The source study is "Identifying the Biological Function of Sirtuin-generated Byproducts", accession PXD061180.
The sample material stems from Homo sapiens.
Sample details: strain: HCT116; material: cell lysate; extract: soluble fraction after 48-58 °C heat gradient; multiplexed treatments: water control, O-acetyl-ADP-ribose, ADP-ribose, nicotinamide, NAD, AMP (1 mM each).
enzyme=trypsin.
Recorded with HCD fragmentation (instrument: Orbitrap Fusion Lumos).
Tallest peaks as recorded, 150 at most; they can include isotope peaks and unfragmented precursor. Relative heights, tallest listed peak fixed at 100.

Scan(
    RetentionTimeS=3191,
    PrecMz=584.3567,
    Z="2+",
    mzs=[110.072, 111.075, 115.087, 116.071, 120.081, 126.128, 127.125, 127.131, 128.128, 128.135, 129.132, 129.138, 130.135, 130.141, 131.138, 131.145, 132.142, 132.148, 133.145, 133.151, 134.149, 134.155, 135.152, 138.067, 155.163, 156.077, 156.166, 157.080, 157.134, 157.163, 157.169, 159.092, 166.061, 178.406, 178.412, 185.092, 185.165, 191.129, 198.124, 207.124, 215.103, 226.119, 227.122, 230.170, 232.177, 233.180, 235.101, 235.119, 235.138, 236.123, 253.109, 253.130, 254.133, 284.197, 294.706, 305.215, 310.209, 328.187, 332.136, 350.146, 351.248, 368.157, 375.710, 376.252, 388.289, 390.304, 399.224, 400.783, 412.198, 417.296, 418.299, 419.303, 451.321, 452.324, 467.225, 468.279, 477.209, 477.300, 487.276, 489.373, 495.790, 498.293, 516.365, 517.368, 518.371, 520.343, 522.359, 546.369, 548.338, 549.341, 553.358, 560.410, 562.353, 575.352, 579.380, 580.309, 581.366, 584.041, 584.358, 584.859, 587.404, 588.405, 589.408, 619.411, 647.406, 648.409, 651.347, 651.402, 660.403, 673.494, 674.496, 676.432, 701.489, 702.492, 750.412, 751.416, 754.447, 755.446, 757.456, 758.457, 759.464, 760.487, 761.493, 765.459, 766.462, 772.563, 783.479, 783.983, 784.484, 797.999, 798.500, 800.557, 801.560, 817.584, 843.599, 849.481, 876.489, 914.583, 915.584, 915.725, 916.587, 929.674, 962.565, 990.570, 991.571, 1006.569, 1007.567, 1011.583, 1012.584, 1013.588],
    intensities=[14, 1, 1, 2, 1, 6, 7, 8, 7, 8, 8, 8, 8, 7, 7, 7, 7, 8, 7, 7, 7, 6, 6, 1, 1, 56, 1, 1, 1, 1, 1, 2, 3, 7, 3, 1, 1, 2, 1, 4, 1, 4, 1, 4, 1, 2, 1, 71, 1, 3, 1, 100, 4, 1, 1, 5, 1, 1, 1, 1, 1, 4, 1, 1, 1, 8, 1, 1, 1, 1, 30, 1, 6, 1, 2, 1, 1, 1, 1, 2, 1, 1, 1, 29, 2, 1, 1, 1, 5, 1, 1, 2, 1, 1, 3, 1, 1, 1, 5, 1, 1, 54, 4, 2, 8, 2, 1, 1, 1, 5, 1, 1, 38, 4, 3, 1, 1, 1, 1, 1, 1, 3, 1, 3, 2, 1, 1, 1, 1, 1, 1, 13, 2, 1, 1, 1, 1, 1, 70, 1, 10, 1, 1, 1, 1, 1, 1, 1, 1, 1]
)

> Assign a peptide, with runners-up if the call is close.
  (tmtpro)-LVAIVDPH | 0.99

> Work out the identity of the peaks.
156.077 y1, 253.130 y2, 368.157 y3, 467.225 y4, 580.309 y5, 651.347 y6, 750.412 y7, 375.710 y7^2, 418.299 b1, 517.368 b2, 588.405 b3, 701.489 b4, 800.557 b5, 915.584 b6, 138.067 y1-18, 235.119 y2-18, 350.146 y3-18, 390.304 a1, 489.373 a2, 560.410 a3, 673.494 a4, 772.563 a5, 575.352 parent-18^2, 584.358 parent^2, 215.103 VD internal, 284.197 VAI internal, 328.187 IVD internal, 399.224 AIVD internal, 110.072 immonium H, 305.215 whole tag, 126.128 reporter, 127.125 reporter, 127.131 reporter, 128.128 reporter, 128.135 reporter, 129.132 reporter, 129.138 reporter, 130.135 reporter, 130.141 reporter, 131.138 reporter, 131.145 reporter, 132.142 reporter, 132.148 reporter, 133.145 reporter, 133.151 reporter, 134.149 reporter, 134.155 reporter, 135.152 reporter, 111.075 immonium H isotope, 157.080 y1 isotope, 236.123 y2-18 isotope, 254.133 y2 isotope, 419.303 b1 isotope, 518.371 b2 isotope, 584.859 parent^2 isotope, 589.408 b3 isotope, 674.496 a4 isotope, 702.492 b4 isotope, 751.416 y7 isotope, 801.560 b5 isotope, 916.587 b6 isotope

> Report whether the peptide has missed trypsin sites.
None present.

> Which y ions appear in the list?
y1, y2, y3, y4, y5, y6 and y7.

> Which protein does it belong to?
Neutral alpha-glucosidase AB (GANAB, Q14697), residues 463 to 470.

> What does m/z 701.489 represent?
m/z 701.489, ion b4, the first 4 residues (LVAI), charge 1+.